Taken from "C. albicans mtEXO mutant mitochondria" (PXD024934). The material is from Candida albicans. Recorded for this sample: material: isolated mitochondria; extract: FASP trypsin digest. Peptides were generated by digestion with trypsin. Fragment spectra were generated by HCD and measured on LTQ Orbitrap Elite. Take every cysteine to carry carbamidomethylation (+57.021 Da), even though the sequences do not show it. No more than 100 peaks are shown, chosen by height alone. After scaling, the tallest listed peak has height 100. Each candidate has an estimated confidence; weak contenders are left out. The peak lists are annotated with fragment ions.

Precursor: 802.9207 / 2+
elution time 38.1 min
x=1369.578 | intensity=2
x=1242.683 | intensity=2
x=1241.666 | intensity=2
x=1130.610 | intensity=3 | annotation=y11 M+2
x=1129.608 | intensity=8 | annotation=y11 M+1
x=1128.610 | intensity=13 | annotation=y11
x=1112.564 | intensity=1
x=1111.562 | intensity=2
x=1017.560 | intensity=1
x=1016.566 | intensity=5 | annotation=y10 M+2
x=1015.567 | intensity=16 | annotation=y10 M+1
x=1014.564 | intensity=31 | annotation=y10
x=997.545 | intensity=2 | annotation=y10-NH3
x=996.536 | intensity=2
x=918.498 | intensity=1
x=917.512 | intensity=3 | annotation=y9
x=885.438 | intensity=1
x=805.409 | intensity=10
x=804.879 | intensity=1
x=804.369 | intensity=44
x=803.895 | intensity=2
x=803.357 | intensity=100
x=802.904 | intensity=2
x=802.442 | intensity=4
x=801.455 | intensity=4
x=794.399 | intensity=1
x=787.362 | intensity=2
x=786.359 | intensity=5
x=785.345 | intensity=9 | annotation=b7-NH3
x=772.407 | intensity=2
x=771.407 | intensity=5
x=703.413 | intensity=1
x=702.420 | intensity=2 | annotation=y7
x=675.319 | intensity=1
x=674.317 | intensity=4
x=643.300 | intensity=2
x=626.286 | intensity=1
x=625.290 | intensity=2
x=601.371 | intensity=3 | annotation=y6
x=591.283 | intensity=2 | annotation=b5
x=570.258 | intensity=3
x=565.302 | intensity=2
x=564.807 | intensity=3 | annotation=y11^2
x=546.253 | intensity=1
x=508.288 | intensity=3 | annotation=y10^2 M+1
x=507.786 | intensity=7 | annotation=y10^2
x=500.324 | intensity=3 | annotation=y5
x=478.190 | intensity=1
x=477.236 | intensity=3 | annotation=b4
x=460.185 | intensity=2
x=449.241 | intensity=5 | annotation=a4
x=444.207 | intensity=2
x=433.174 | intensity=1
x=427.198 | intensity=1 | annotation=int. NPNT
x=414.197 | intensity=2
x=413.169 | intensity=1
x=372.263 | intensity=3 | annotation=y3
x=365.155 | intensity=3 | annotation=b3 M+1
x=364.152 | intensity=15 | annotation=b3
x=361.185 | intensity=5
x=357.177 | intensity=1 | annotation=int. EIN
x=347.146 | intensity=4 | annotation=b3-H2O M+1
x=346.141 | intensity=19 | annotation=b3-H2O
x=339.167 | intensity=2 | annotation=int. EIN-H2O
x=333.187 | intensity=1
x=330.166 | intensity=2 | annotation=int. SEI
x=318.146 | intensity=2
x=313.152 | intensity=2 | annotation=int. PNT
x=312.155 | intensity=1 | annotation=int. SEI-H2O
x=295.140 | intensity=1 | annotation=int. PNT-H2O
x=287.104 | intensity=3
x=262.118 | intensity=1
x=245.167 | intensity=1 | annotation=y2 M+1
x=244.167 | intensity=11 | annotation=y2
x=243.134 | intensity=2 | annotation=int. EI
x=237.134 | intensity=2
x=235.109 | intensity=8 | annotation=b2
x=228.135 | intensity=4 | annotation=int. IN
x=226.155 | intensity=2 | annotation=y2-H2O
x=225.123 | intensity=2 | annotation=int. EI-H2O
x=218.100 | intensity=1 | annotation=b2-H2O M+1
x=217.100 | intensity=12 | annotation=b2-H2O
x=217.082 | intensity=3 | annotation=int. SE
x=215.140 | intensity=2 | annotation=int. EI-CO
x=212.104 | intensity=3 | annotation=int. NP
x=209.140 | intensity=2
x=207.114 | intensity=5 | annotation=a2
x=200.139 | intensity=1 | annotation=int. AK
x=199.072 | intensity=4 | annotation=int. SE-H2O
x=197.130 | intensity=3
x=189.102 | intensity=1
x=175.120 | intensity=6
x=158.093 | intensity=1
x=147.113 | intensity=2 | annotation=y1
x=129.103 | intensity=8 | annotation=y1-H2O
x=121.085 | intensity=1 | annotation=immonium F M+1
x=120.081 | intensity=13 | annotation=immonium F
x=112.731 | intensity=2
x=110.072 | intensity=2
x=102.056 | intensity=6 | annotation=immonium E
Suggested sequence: FSEINPNTTTGAKPK (almost certain)
Modifications: none; Molecular formula: C70H113N19O24; Calculated monoisotopic mass: 1603.8206 Da; Precursor mass error: +3.9 ppm; Intensity explained: 51%; Cleavages seen: 11 of 14; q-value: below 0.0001; From protein: Ssz1p (SSZ1, Q5A678); Location: 76-90; Organism: Candida albicans; Neutral mass: 1603.827 Da